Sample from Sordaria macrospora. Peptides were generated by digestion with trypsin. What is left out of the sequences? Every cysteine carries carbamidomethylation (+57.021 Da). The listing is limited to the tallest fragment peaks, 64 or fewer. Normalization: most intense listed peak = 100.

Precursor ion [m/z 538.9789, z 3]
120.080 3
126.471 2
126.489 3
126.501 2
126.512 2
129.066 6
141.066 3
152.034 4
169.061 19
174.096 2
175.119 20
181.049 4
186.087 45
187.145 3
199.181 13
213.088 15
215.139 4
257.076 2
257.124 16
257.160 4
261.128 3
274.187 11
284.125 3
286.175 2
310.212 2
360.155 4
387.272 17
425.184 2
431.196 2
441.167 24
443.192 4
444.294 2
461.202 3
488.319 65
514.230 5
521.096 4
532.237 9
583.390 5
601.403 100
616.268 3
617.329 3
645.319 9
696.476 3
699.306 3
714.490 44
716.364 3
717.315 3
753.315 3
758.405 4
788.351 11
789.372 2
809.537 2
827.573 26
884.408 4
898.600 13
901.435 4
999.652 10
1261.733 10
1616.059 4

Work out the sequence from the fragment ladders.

From precursor m/z 538.9789 and charge 3+, the neutral mass comes to 1613.915 Da.

y ions, from the C-terminus, starting at water plus a proton (19.018):
y1 175.119: +156.101 = R
y2 274.187: +99.068 = V
y3 387.272: +113.085 = L/I
y4 488.319: +101.047 = T
y5 601.403: +113.084 = L/I
y6 714.490: +113.087 = L/I
y7 827.573: +113.083 = L/I
y8 898.600: +71.027 = A
y9 999.652: +101.052 = T
y11 1261.733: +262.081 = tentatively D + F, or D + M(+15.99), or M + M, order unknown
From: last y ion; to: whole peptide (MH+); difference: 353.19 = residues left unassigned

b ladder from the N-terminus, baseline proton = 1.007:
b2 186.087: +185.080 = tentatively A + N, or G + Q, order unknown
b3 257.124: +71.037 = A
b 616.268: +359.144 = residues left unassigned
b 717.315: +101.047 = T
b 788.351: +71.036 = A
b 901.435: +113.084 = L/I

From b 257.124, y 1261.733 and the neutral mass: 97.07 = P

Sequence with mass gaps: <gap 185.080>AP<gap 262.081>TALLLTLVR. Mass does not tell L from I, so L stands for either.

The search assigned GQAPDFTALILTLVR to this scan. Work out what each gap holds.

The gap of 185.080 is GQ, calculated 185.080.
The gap of 262.081 is DF, calculated 262.095.
Total: 1613.914 Da calculated, 1613.915 Da from the precursor.

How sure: very strong
Fragment ions:
m/z 601.403: y5+
m/z 488.319: y4+
m/z 186.087: b2+
m/z 714.490: y6+
m/z 827.573: y7+
m/z 175.119: y1+
m/z 169.061: b2-NH3+
m/z 387.272: y3+
m/z 257.124: b3+
m/z 213.088: PD internal
m/z 898.600: y8+
m/z 788.351: b8+
m/z 274.187: y2+
m/z 999.652: y9+
m/z 1261.733: y11+
m/z 645.319: PDFTAL internal
m/z 532.237: PDFTA internal
m/z 583.390: y5-H2O+
m/z 360.155: PDF internal
m/z 215.139: LT internal
m/z 257.160: y2-NH3+
m/z 901.435: b9+
m/z 884.408: b9-NH3+
m/z 120.080: Imm-F
m/z 717.315: b7+
m/z 699.306: b7-H2O+
m/z 696.476: y6-H2O+
m/z 616.268: b6+
m/z 461.202: PDFT internal
m/z 187.145: LT-CO internal
m/z 284.125: APD internal
m/z 286.175: TAL internal